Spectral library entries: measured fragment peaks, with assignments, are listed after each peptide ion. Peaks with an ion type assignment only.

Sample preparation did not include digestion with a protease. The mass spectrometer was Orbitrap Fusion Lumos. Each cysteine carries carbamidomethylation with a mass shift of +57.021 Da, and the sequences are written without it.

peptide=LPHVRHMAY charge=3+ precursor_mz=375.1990
104.052 0.25 [M immonium]
110.071 0.41 [H immonium]
136.075 0.78 [Y immonium]
182.081 0.59 [y1]
253.117 0.07 [y2]
393.234 0.13 [internal-HVR]
490.287 0.15 [internal-PHVR]
530.294 0.32 [internal-HVRH]
627.346 0.92 [internal-PHVRH]
677.316 0.26 [y5]
712.438 0.12 [a6]
740.429 0.23 [b6]
758.389 0.42 [internal-PHVRHM]
776.384 0.84 [y6]
913.445 1.00 [y7]
1010.495 0.28 [y8]
Match confidence: 99%

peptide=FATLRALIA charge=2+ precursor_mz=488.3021
120.080 0.70 [F immonium]
185.127 0.03 [y2-H2O]
187.143 0.04 [internal-TL-CO]
191.117 0.28 [a2]
199.180 0.02 [internal-LI-CO]
203.138 0.10 [y2]
215.138 0.03 [internal-TL]
219.112 0.17 [b2]
227.173 0.02 [internal-LI]
302.149 0.02 [b3-H2O]
378.229 0.06 [b7-H2O 2+]
387.235 0.04 [b7 2+]
543.359 0.04 [y5]
589.344 0.05 [b5]
632.384 0.05 [a6]
656.442 0.10 [y6]
660.382 0.24 [b6]
739.478 0.05 [y7-H2O]
745.472 0.59 [a7]
755.454 0.09 [b7-H2O]
757.490 1.00 [y7]
773.463 0.83 [b7]
810.515 0.06 [y8-H2O]
828.527 0.39 [y8]
858.554 0.05 [a8]
886.549 0.14 [b8]
Match confidence: 99%

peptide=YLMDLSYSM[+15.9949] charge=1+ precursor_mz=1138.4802
104.053 0.07 [M immonium]
136.076 0.92 [Y immonium]
166.053 0.36 [y1]
189.087 0.15 [y2-CH4SO]
235.074 0.15 [y2-H2O]
249.159 1.00 [a2]
253.084 0.96 [y2]
277.154 0.90 [b2]
298.139 0.30 [internal-DLS-H2O]
316.149 0.20 [internal-DLS]
320.123 0.06 [internal-SYS-H2O]
338.134 0.08 [internal-SYS]
346.175 0.34 [internal-LSY-H2O]
360.158 0.84 [internal-LMD]
364.186 0.15 [internal-LSY]
398.137 0.10 [y3-H2O]
408.194 0.08 [b3]
416.148 0.17 [y3]
447.190 0.12 [internal-MDLS]
479.211 0.06 [internal-DLSY]
485.168 0.09 [y4-H2O]
495.227 0.09 [a4]
503.179 0.07 [y4]
523.221 0.51 [b4]
Match confidence: 99%

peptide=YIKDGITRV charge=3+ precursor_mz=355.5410
136.075 1.00 [Y immonium]
215.138 0.01 [internal-IT]
242.185 0.03 [internal-IK]
244.128 0.02 [internal-KD]
249.159 0.13 [a2]
257.160 0.03 [y2-NH3]
274.186 0.04 [y2]
286.139 0.02 [internal-DGI]
301.150 0.03 [internal-KDG]
375.234 0.47 [y3]
414.234 0.01 [internal-IKDG]
451.273 0.01 [y8 2+]
488.319 0.03 [y4]
527.330 0.01 [y5-H2O]
545.339 0.36 [y5]
577.298 0.01 [b5]
642.354 0.05 [y6-H2O]
660.366 0.87 [y6]
672.363 0.04 [b6-H2O]
770.451 0.03 [y7-H2O]
771.425 0.04 [y7-NH3]
788.458 0.31 [y7]
791.438 0.03 [b7]
Match confidence: 99%

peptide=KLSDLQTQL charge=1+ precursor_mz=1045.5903
101.071 0.19 [Q immonium]
214.191 0.19 [a2]
242.149 0.44 [y2-H2O]
242.185 0.18 [b2]
298.139 0.17 [internal-LSD-H2O]
316.149 0.88 [internal-LSD]
329.217 0.29 [b3]
357.175 0.23 [internal-DLQ]
361.206 0.23 [y3]
426.234 0.41 [b4-H2O]
427.215 0.19 [b4-NH3]
444.208 0.50 [internal-SDLQ]
444.244 1.00 [b4]
471.256 0.33 [y4-H2O]
529.333 0.84 [a5]
539.318 0.23 [b5-H2O]
557.329 0.73 [b5]
657.391 0.35 [a6]
667.374 0.30 [b6-H2O]
668.361 0.41 [b6-NH3]
685.386 0.94 [b6]
758.439 0.34 [a7]
768.426 0.44 [b7-H2O]
786.436 0.65 [b7]
896.483 0.34 [b8-H2O]
897.462 0.22 [b8-NH3]
914.492 0.70 [b8]
1027.586 0.29 [p-H2O]
1028.558 0.42 [p-NH3]
Match confidence: 99%